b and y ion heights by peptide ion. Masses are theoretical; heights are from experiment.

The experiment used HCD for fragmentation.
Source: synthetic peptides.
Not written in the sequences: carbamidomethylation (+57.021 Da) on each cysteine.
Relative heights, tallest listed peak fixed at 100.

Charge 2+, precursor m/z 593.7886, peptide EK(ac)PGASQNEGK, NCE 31
204.1343 | 3 (y2+)
300.1554 | 24 (b2+)
444.2145 | 43 (y9++)
447.2198 | 3 (y4+)
529.2673 | 2 (y10++)
575.2784 | 2 (y5+)
662.3104 | 7 (y6+)
733.3475 | 4 (y7+)
790.3690 | 9 (y8+)
887.4218 | 100 (y9+)

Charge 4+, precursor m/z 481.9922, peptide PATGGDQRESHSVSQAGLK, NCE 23
147.1128 | 3 (y1+)
159.1128 | 2 (y3++)
169.0972 | 8 (b2+)
270.1448 | 2 (b3+)
379.5075 | 6 (b11+++)
388.2554 | 2 (y4+)
395.2269 | 1 (y8++)
408.5182 | 8 (b12+++)
441.5410 | 3 (b13+++)
456.7121 | 2 (b9++)
476.2514 | 100 (y13+++)
499.2147 | 29 (b6+)
507.2724 | 3 (y10++)
516.3140 | 1 (y5+)
552.6080 | 6 (y16+++)
555.9240 | 3 (b17+++)
568.7576 | 5 (b11++)
586.2906 | 46 (y17+++)
603.3461 | 17 (y6+)
609.9697 | 30 (y18+++)
612.2736 | 3 (b12++)
702.4145 | 5 (y7+)
789.4465 | 6 (y8+)
828.4084 | 2 (y16++)
833.3824 | 3 (b17++)

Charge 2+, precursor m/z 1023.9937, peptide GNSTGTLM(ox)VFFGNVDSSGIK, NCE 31
147.1128 | 19 (y1+)
172.0717 | 10 (b2+)
259.1037 | 4 (b3+)
260.1969 | 4 (y2+)
317.2183 | 12 (y3+)
404.2504 | 10 (y4+)
491.2824 | 43 (y5+)
606.3093 | 44 (y6+)
631.3046 | 4 (b7+)
705.3777 | 12 (y7+)
778.3400 | 4 (b8+)
819.4207 | 17 (y8+)
876.4421 | 86 (y9+)
1023.5106 | 77 (y10+)
1170.5790 | 100 (y11+)
1269.6473 | 51 (y12+)
1416.6827 | 29 (y13+)
1529.7668 | 4 (y14+)

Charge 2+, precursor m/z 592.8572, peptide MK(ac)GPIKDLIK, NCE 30
147.1128 | 34 (y1+)
260.1969 | 10 (y2+)
302.1533 | 45 (b2+)
359.1747 | 14 (b3+)
373.2809 | 13 (y3+)
406.7204 | 4 (b7++)
442.2842 | 12 (y8++)
463.2624 | 9 (b8++)
488.3079 | 6 (y4+)
527.3370 | 42 (y9++)
569.3116 | 5 (b5+)
616.4028 | 7 (y5+)
697.4066 | 1 (b6+)
812.4335 | 16 (b7+)
826.5397 | 16 (y7+)
883.5612 | 100 (y8+)
925.5176 | 23 (b8+)
1038.6016 | 27 (b9+)
1053.6666 | 8 (y9+)

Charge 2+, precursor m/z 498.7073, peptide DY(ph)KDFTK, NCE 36
147.1128 | 100 (y1+)
248.1605 | 63 (y2+)
319.6790 | 3 (y5++)
359.0639 | 39 (b2+)
395.2289 | 53 (y3+)
425.6546 | 2 (b6++)
441.1939 | 79 (y6++)
487.1588 | 31 (b3+)
510.2558 | 50 (y4+)
602.1858 | 56 (b4+)
638.3508 | 51 (y5+)
749.2542 | 18 (b5+)
850.3019 | 4 (b6+)
881.3804 | 11 (y6+)

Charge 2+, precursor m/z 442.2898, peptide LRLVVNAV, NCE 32
118.0863 | 35 (y1+)
189.1234 | 26 (y2+)
241.6761 | 3 (b4++)
270.1924 | 7 (b2+)
348.2318 | 3 (b6++)
383.2765 | 8 (b3+)
383.7503 | 6 (b7++)
482.3449 | 55 (b4+)
581.4133 | 51 (b5+)
695.4563 | 100 (b6+)
766.4934 | 38 (b7+)

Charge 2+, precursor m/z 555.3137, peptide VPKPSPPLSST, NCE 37
120.0655 | 87 (y1+)
197.1284 | 24 (b2+)
207.0975 | 78 (y2+)
294.1296 | 10 (y3+)
303.6841 | 55 (b6++)
325.2234 | 34 (b3+)
352.2105 | 53 (b7++)
408.7525 | 12 (b8++)
422.2762 | 11 (b4+)
452.2686 | 6 (b9++)
504.2664 | 14 (y5+)
505.7795 | 17 (y10++)
509.3082 | 28 (b5+)
601.3192 | 100 (y6+)
606.3610 | 32 (b6+)
688.3512 | 3 (y7+)
703.4138 | 4 (b7+)
785.4039 | 15 (y8+)
816.4978 | 48 (b8+)
903.5298 | 31 (b9+)
913.4989 | 17 (y9+)
990.5618 | 8 (b10+)
1010.5517 | 17 (y10+)

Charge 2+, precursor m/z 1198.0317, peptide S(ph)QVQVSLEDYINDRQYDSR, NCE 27
175.1190 | 5 (y1+)
262.1510 | 100 (y2+)
377.1779 | 3 (y3+)
540.2413 | 4 (y4+)
622.2596 | 7 (b5+)
665.3127 | 27 (y10++)
722.8262 | 5 (y11++)
787.3475 | 4 (y12++)
824.4009 | 31 (y6+)
843.8895 | 8 (y13++)
887.4056 | 27 (y14++)
936.9398 | 13 (y15++)
1000.9691 | 23 (y16++)
1050.5033 | 25 (y17++)
1053.4708 | 3 (y8+)
1066.4452 | 9 (b9+)
1114.5326 | 64 (y18++)
1166.5549 | 5 (y9+)
1329.6182 | 29 (y10+)

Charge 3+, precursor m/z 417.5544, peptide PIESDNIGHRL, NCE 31
132.1019 | 3 (y1+)
211.1441 | 15 (b2+)
213.1346 | 7 (y3++)
241.6453 | 5 (y4++)
288.2030 | 10 (y2+)
298.1874 | 4 (y5++)
340.1867 | 9 (b3+)
412.7223 | 2 (y7++)
425.2619 | 19 (y3+)
427.2187 | 5 (b4+)
456.2383 | 4 (y8++)
482.2834 | 100 (y4+)
520.7596 | 2 (y9++)
542.2457 | 17 (b5+)
595.3674 | 12 (y5+)
656.2886 | 9 (b6+)
709.4104 | 8 (y6+)
824.4373 | 6 (y7+)
911.4694 | 12 (y8+)
1040.5120 | 6 (y9+)

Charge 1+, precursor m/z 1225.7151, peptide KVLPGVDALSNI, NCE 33
333.1768 | 4 (y3+)
341.2547 | 19 (b3+)
495.3289 | 5 (b5+)
594.3973 | 24 (b6+)
709.4243 | 26 (b7+)
780.4614 | 26 (b8+)
885.4677 | 100 (y9+)
893.5455 | 34 (b9+)
980.5775 | 18 (b10+)
998.5517 | 23 (y10+)
1094.6205 | 11 (b11+)

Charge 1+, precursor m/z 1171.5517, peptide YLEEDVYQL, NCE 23
260.1605 | 6 (y2+)
277.1547 | 2 (b2+)
406.1973 | 9 (b3+)
423.2238 | 11 (y3+)
522.2922 | 4 (y4+)
535.2399 | 9 (b4+)
637.3192 | 4 (y5+)
650.2668 | 33 (b5+)
749.3352 | 100 (b6+)
766.3618 | 8 (y6+)
895.4044 | 6 (y7+)
912.3986 | 73 (b7+)
1040.4572 | 71 (b8+)